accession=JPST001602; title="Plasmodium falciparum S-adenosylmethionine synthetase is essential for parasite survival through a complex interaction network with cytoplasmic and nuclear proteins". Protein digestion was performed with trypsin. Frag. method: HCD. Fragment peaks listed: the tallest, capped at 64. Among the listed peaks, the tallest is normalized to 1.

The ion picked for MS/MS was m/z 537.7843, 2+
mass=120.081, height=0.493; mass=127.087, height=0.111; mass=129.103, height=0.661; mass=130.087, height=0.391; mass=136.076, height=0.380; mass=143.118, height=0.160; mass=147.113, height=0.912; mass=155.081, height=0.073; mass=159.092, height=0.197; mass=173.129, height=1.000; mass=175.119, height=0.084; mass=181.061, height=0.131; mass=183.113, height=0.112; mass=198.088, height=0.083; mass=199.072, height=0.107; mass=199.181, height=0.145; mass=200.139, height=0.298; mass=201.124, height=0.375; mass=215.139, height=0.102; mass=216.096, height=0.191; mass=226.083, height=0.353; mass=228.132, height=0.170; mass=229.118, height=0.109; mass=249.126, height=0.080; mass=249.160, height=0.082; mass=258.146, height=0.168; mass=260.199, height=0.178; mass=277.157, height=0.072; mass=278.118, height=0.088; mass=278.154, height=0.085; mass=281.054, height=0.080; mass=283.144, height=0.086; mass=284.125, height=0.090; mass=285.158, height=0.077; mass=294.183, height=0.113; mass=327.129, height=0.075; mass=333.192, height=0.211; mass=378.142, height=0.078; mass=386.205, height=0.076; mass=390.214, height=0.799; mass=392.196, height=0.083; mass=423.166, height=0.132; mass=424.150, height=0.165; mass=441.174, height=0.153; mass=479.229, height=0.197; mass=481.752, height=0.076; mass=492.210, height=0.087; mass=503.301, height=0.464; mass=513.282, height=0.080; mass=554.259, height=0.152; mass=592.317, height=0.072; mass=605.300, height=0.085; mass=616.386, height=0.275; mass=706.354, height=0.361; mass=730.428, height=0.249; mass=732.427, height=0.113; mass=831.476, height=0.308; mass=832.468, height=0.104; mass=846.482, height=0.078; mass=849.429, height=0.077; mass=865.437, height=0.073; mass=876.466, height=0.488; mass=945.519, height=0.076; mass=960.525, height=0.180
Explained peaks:
m/z 147.11: y1
m/z 333.19: y2
m/z 390.21: y3
m/z 503.30: y4
m/z 616.39: y5
m/z 730.43: y6
m/z 831.48: y7
m/z 945.52: y8
m/z 129.10: y1-18
m/z 130.09: y1-17
m/z 226.08: b2-18
m/z 327.13: b3-18
m/z 441.17: b4-18
m/z 554.26: b5-18
m/z 216.10: a2
m/z 159.09: W immonium
Candidates, best first:
- ENTNLLGWK | 0.99
Mods: none
Molecular formula: C48H75N13O15
Calculated mass: 1073.5506 Da
Precursor mass error: +3.2 ppm
Share of listed intensity explained: 41%
Bond coverage: 8 of 8
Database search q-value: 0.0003
Observed mass: 1073.554 Da
Residues whose order the peaks leave open: none